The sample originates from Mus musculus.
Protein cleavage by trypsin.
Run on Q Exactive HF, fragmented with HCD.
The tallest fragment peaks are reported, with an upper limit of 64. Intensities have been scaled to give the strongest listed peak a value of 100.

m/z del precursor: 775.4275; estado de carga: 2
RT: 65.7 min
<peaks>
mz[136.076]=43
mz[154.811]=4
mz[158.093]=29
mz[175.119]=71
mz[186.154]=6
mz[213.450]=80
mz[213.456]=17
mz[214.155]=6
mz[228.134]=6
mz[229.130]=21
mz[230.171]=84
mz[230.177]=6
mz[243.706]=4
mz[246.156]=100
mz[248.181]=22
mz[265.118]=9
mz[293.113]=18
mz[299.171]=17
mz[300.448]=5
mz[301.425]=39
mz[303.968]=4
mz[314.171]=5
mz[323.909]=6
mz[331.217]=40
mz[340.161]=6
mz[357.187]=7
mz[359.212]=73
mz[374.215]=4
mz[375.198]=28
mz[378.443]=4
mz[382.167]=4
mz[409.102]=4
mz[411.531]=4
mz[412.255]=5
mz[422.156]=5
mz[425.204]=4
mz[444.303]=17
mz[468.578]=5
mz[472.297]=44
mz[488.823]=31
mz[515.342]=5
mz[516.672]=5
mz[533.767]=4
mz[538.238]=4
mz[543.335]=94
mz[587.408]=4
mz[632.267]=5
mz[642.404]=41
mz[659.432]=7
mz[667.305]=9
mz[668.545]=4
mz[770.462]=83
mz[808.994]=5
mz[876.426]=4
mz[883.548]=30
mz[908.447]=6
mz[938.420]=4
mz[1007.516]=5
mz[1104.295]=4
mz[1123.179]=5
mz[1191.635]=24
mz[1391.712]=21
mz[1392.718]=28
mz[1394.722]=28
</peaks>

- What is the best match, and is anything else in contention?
  (tmt)-ELAVQIYEEAR (confidence 0.99)

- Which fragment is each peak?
  - Y immonium, 136.076
- y1-NH3, 158.093
- y1, 175.119
- VQ internal, 228.134
- y2-NH3, 229.130
- cleaved tag, 230.171
- y2, 246.156
- YE-CO internal, 265.118
- YE internal, 293.113
- AVQ internal, 299.171
- a1, 331.217
- y3-H2O, 357.187
- b1, 359.212
- y3, 375.198
- LAVQ internal, 412.255
- YEE internal, 422.156
- a2, 444.303
- b2, 472.297
- a3, 515.342
- b3, 543.335
- b4, 642.404
- y5, 667.305
- b5, 770.462
- b6, 883.548
- y7, 908.447
- y8, 1007.516
- y10, 1191.635

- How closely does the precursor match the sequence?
  Expected m/z 775.4248; deviation +3.5 ppm.

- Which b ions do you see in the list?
  b1, b2, b3, b4, b5 and b6.

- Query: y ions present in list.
  y1, y2, y3, y5, y7, y8 and y10.

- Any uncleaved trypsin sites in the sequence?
  None.